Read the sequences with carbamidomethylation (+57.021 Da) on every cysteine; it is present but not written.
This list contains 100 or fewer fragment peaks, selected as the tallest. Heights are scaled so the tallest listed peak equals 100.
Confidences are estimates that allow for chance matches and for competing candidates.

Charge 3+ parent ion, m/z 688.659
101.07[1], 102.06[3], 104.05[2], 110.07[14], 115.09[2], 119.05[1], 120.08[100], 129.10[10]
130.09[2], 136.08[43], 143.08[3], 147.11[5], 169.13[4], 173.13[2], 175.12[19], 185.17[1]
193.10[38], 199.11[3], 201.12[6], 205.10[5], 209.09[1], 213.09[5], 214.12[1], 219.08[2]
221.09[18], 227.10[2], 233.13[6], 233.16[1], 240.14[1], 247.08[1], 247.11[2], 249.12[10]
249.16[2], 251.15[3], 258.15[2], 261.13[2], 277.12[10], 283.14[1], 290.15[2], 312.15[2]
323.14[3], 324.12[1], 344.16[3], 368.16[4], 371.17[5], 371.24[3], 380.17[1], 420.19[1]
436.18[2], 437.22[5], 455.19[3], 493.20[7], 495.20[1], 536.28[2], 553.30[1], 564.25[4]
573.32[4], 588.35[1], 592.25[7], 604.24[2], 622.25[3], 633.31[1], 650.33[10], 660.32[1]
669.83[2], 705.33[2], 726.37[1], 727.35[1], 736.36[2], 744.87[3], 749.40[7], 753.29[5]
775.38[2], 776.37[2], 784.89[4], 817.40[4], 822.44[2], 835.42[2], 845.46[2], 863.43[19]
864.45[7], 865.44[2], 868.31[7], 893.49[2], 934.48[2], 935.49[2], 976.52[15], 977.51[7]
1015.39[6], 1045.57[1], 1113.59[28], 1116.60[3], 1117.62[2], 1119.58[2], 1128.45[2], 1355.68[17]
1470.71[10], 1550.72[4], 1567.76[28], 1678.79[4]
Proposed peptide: GYFEPDGGQHLNVNVFDR, probability 99%
Mods: none; Formula: C92H130N26O29; Bonds covered: 13 of 17; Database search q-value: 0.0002; Order taken from the database: G1-Y2, G7-Q9, V15-F16
Fragment annotation: 101.07 Imm-Q, 102.06 Imm-E, 110.07 Imm-H, 120.08 Imm-F, 136.08 Imm-Y, 175.12 y1, 193.10 a2, 199.11 internal EP-CO, 209.09 internal EP-H2O, 213.09 internal PD, 214.12 internal NV, 221.09 b2, 227.10 internal EP, 249.12 internal FE-CO, 251.15 internal HL, 277.12 internal FE, 290.15 y2, 368.16 b3, 380.17 internal GGQH, 420.19 y3-NH3, 455.19 internal PDGGQ, 536.28 y4, 592.25 internal PDGGQH, 633.31 y5-NH3, 650.33 y5, 669.83 y12-NH3^2, 727.35 y13-NH3^2, 749.40 y6, 775.38 y14-H2O^2, 863.43 y7, 976.52 y8, 1113.59 y9, 1355.68 y12, 1470.71 y13, 1550.72 y14-NH3, 1567.76 y14, 1678.79 y15-H2O
Probably mixed in: IKEAEYTVLFDMEGCEK, charge 3, m/z 687.99; its peaks: 147.11 y1, 436.18 y3, 622.25 y5, 835.42 b7, 1015.39 y8

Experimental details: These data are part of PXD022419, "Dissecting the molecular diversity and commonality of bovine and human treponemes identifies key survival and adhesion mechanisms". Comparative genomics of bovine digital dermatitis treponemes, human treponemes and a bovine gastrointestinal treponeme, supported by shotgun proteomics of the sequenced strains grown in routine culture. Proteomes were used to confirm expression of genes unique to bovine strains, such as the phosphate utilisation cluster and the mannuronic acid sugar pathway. Experimental condition: organism: Treponema pedis; material: cell pellet. The digest was prepared with trypsin. The data come from Q Exactive.